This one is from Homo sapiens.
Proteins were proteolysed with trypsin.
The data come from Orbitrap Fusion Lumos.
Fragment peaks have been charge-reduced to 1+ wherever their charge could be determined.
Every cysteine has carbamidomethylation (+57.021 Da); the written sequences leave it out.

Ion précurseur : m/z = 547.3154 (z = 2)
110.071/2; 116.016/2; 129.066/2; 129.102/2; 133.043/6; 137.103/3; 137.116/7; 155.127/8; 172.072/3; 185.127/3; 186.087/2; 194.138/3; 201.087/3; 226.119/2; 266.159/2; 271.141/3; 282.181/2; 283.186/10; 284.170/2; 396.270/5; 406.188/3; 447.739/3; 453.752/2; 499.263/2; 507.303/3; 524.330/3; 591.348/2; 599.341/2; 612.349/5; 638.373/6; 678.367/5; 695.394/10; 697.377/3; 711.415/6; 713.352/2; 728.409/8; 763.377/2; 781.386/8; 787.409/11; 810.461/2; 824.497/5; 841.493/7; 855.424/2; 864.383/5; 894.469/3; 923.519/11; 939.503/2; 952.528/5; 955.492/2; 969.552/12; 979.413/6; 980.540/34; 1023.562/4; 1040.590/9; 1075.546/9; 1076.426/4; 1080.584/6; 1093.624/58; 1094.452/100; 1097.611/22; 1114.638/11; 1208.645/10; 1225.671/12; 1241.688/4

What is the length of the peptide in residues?
The peptide is 9 residues long.

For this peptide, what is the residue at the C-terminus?
Lysine, symbol K.

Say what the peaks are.
y1 155.127; y2 284.170; y6 787.409; y7 923.519; y8 980.540; b6 697.377; b7 810.461; b8 939.503; y1-H2O 137.116; y2-H2O 266.159; y7-NH3 2+ 453.752; parent 1093.624

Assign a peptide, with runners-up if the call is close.
IGK[Label:13C(6)15N(2)]ENFIEK[Label:13C(6)15N(2)], probability 0.99

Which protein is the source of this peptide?
General vesicular transport factor p115 (USO1, O60763), residues 572 to 580.

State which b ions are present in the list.
b6, b7 and b8.

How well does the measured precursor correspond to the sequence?
Error in ppm: +1.1 (calculated m/z 547.3148).

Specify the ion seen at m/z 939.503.
The peak at m/z 939.503 belongs to b8, i.e. the first 8 residues (IGKENFIE), charge 1+.